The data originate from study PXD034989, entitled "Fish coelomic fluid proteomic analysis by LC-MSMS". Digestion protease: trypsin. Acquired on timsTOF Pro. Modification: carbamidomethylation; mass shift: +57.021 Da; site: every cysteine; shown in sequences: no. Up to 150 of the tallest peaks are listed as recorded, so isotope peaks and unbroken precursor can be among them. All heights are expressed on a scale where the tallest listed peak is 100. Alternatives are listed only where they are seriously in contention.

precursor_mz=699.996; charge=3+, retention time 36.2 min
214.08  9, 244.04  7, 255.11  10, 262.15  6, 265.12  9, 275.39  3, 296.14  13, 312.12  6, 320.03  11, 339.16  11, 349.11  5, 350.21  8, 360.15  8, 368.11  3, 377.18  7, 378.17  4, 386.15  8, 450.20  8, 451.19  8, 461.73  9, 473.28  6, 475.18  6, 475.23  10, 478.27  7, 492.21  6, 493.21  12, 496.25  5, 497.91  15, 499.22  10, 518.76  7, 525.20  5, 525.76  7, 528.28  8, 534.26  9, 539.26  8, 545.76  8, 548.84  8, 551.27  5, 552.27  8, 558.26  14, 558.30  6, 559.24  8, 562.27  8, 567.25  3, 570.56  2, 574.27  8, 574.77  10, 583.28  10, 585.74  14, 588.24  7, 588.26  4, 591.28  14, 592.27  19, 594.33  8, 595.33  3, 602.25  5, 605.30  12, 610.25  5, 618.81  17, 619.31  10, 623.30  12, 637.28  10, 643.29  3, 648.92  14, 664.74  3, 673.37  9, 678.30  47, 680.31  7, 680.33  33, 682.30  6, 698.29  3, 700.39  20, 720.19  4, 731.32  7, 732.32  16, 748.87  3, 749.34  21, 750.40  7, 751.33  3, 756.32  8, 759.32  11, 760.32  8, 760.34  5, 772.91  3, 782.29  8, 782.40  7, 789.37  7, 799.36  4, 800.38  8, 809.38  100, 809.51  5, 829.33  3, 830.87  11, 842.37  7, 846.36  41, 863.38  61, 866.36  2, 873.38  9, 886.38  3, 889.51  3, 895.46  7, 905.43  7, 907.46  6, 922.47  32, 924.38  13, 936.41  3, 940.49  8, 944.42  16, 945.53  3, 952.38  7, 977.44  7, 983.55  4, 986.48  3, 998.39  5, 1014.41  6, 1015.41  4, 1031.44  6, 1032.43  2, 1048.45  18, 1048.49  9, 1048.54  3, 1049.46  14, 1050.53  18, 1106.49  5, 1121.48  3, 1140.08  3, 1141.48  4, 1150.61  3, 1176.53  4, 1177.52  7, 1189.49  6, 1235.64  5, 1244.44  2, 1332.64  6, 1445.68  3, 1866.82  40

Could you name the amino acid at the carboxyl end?
R, that is, arginine.

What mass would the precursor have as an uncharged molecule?
Result 2096.966 Da; calc: (m/z − 1.00728) × 3.

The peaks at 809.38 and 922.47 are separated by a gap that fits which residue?
The observed gap, 113.09, agrees with the residue mass of leucine or isoleucine (L/I), 113.08.

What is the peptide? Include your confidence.
IHVSDQELQNANASVDDSR
How sure: very high, 99%
Could also be: n/a

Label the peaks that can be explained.
262.15 y2+, 377.18 y3+, 492.21 y4+, 591.28 y5+, 296.14 y5++, 678.30 y6+, 749.34 y7+, 863.38 y8+, 1048.45 y10+, 1176.53 y11+, 350.21 b3+, 552.27 b5+, 680.33 b6+, 809.38 b7+, 922.47 b8+, 461.73 b8++, 1050.53 b9+, 525.76 b9++, 360.15 y3-NH3+, 475.18 y4-NH3+, 731.32 y7-H2O+, 732.32 y7-NH3+, 846.36 y8-NH3+, 1031.44 y10-NH3+, 866.36 y16-NH3++, 534.26 b5-H2O+, 905.43 b8-NH3+, 574.27 b10-NH3++, 1332.64 b12-NH3+, 574.77 b10-NH3++ isotope, 1032.43 y10-NH3+ isotope, 1049.46 y10+ isotope